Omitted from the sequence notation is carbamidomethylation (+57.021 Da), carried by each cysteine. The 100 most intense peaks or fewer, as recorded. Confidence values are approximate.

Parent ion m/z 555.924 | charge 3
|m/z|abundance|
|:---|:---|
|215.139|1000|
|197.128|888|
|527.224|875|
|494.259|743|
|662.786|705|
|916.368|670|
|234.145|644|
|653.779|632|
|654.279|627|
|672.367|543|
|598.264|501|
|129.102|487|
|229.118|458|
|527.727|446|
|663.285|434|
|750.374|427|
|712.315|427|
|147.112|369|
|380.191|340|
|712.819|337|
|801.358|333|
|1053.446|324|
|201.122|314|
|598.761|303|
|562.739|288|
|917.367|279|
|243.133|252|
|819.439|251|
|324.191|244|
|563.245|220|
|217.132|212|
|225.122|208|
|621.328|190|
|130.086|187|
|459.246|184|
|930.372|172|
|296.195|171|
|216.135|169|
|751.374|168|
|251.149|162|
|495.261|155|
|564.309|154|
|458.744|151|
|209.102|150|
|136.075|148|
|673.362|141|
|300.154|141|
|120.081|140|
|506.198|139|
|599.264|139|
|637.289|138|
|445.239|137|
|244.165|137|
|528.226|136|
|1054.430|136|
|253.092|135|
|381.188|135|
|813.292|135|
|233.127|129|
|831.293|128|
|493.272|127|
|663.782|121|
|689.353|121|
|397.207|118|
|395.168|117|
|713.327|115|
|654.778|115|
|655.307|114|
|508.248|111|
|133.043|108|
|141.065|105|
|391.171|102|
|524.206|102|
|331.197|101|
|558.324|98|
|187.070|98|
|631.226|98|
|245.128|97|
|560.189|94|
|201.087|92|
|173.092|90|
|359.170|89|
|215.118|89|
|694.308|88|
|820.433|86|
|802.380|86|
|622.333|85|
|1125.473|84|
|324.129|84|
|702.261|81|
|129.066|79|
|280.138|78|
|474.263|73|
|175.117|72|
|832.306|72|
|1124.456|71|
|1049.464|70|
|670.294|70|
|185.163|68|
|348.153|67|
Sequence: ELVEAAHDFCPYSK 99%
Molecular formula: C74H108N18O24S
Theoretical neutral mass: 1664.7505 Da
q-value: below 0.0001
From protein: Organic hydroperoxide resistance reductase B (BATR1942_04270, A0ABM5LV27)
Residues: 111-124
Measured neutral mass: 1664.750 Da
Marked peaks: 147.112 is y1 +K, 234.145 is y2 +S, 397.207 is y3 +Y, 494.259 is y4 +P, 801.358 is y6 +FC, 1053.446 is y8 +HD, 527.224 is y8²⁺, 562.739 is y9²⁺ +A, 598.264 is y10²⁺ +A, 662.786 is y11²⁺ +E, 712.315 is y12²⁺ +V, 243.133 is b2 +EL, 750.374 is b7, 129.102 is y1-H2O, 130.086 is y1-NH3, 216.135 is y2-H2O, 653.779 is y11-H2O²⁺, 225.122 is b2-H2O, 324.191 is b3-H2O, 215.139 is a2, 173.092 is int. EA-CO, 201.087 is int. EA, 201.122 is int. VE-CO, 209.102 is int. AH, 229.118 is int. VE, 253.092 is int. HD, 280.138 is int. AAH, 300.154 is int. VEA, 324.129 is int. AHD, 348.153 is int. PYS, 395.168 is int. AAHD, 560.189 is int. HDFC, 120.081 is imm. F, 133.043 is imm. C(cam), 136.075 is imm. Y, 495.261 is y4 13C, 527.727 is y8²⁺ 13C, 528.226 is y8²⁺ 13C2, 563.245 is y9²⁺ 13C, 598.761 is y10²⁺ 13C, 599.264 is y10²⁺ 13C2, 654.279 is y11-H2O²⁺ 13C, 654.778 is y11-H2O²⁺ 13C2, 663.285 is y11²⁺ 13C, 663.782 is y11²⁺ 13C2, 712.819 is y12²⁺ 13C, 713.327 is y12²⁺ 13C2, 751.374 is b7 13C
Probable second peptide in the scan: IHEIAGEPFNINSPK, 3+, precursor 555.96. Ions: 244.165 is y2, 251.149 is b2, 331.197 is y3, 380.191 is b3, 445.239 is y4, 493.272 is b4, 558.324 is y5, 564.309 is b5, 672.367 is y6, 819.439 is y7

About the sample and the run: Species sampled: Bacillus atrophaeus ATCC 9372. Recorded for this sample: strain: ATCC 9372; material: spores; extract: SDS-PAGE single band, trypsin digest. Cleaved with trypsin. The spectra were recorded on Q Exactive HF.